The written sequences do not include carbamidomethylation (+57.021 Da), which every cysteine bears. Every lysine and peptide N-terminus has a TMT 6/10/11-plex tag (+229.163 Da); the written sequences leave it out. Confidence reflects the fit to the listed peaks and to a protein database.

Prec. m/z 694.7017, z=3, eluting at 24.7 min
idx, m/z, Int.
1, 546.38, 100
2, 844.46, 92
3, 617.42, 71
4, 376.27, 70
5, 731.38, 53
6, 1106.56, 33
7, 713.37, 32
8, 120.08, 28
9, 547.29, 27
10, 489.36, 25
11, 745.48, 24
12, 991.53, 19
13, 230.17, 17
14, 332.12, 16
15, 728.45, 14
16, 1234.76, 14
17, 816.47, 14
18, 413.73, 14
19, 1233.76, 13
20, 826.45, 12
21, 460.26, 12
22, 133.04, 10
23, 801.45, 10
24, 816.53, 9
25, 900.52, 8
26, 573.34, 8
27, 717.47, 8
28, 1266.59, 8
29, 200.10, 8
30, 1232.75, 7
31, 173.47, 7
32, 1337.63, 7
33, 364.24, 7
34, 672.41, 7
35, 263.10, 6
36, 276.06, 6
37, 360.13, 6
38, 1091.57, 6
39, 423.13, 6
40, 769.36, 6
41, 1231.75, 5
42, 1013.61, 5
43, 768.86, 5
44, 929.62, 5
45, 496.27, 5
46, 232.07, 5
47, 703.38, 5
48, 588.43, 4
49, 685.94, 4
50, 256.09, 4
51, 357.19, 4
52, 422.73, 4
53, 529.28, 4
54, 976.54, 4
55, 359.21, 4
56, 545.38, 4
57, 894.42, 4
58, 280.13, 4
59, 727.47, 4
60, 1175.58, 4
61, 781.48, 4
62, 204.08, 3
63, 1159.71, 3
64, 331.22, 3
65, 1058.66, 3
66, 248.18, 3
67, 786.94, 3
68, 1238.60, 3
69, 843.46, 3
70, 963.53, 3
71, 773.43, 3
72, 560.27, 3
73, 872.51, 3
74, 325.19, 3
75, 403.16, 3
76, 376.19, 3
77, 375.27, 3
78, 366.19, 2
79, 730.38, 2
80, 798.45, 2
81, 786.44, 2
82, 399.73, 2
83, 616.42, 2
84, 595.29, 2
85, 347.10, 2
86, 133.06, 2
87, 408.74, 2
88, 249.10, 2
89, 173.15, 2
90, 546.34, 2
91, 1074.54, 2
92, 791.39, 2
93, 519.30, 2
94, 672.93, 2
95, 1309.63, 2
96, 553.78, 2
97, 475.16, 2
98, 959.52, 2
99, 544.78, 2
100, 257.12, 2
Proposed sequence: ETSPSIFDCAQAGIK (0.99)
Modified residues: only the fixed ones
Molecular formula: C85[13C]8H150N20[15N]2O29S
Monoisotopic mass: 2081.0869 Da
Intensity explained: 74%
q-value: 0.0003
Protein match: P-type Na(+) transporter (CTHT_0030720, G0S451)
Species: Chaetomium thermophilum
Order taken from the database: P4-S5
Matched peaks: 376.27 y1+ | 489.36 y2+ | 546.38 y3+ | 617.42 y4+ | 745.48 y5+ | 976.54 y7+ | 1091.57 y8+ | 359.21 b1+ | 460.26 b2+ | 547.29 b3+ | 731.38 b5+ | 844.46 b6+ | 991.53 b7+ | 1106.56 b8+ | 1266.59 b9+ | 1337.63 b10+ | 728.45 y5-NH3+ | 959.52 y7-NH3+ | 1074.54 y8-NH3+ | 529.28 b3-H2O+ | 713.37 b5-H2O+ | 826.45 b6-H2O+ | 331.22 a1+ | 519.30 a3+ | 703.38 a5+ | 816.47 a6+ | 963.53 a7+ | 1309.63 a10+ | 200.10 int(AQ) | 204.08 int(CA-CO) | 232.07 int(CA) | 257.12 int(QAG) | 263.10 int(FD) | 276.06 int(DC) | 347.10 int(DCA) | 360.13 int(CAQ) | 376.19 int(IFD) | 423.13 int(FDC) | 475.16 int(DCAQ) | 560.27 int(PSIFD) | 120.08 F immonium | 133.04 C(cam) immonium | 230.17 tag ion

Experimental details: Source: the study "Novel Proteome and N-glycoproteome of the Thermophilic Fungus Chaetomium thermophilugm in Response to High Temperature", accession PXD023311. The sample material stems from Thermochaetoides thermophila. Recorded for this sample: strain: CGMCC 3.17990; material: mycelium; medium: CCM medium; time: 3 days growth; temperature: 30, 50 and 55 °C mixed in one TMT set; fraction: 1. Peptides were produced with trypsin as the protease. Recorded with HCD fragmentation (instrument: Q Exactive Plus).